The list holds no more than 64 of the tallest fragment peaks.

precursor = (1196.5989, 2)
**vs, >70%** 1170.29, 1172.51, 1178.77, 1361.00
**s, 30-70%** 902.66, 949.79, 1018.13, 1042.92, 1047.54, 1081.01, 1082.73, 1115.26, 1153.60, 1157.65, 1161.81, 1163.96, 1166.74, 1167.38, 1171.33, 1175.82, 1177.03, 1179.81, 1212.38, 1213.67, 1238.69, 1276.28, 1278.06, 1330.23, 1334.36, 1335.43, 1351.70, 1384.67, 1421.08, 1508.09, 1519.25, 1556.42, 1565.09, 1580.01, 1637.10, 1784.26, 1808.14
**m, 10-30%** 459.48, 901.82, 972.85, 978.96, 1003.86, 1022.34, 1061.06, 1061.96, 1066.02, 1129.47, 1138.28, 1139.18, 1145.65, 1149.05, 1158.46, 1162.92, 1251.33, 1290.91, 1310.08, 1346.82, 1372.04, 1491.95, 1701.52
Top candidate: DNQVEGLETETGFASELLAQIK, probability 90%
Calculated mass: 2391.1805 Da; Error: +1.1 ppm; Cleavages seen: 8 of 21; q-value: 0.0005; Precursor neutral mass: 2391.183 Da; Residues the ladder does not order: N2-L7, T9-E10, G12-F13, S15-L18, A19-K22
Fragment matches:
459.48  y4+
901.82  y8+
972.85  y9+
1139.18  y21++
1177.03  y11+
1278.06  y12+
1491.95  b14+
1508.09  y14+
1637.10  y15+

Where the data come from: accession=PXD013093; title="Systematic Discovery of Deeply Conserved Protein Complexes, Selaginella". Sample from Selaginella moellendorffii. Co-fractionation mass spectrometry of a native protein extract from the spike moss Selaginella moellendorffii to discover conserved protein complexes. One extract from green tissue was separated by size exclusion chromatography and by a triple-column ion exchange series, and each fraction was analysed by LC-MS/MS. Conditions of this sample: run type: fraction series; material: green tissue; extract: native protein extract, size exclusion chromatography; fraction: SEC fraction 06. Protease for the digest: trypsin. MS/MS acquired on Orbitrap Fusion Lumos. Expect fragment mass errors of up to 0.5 m/z.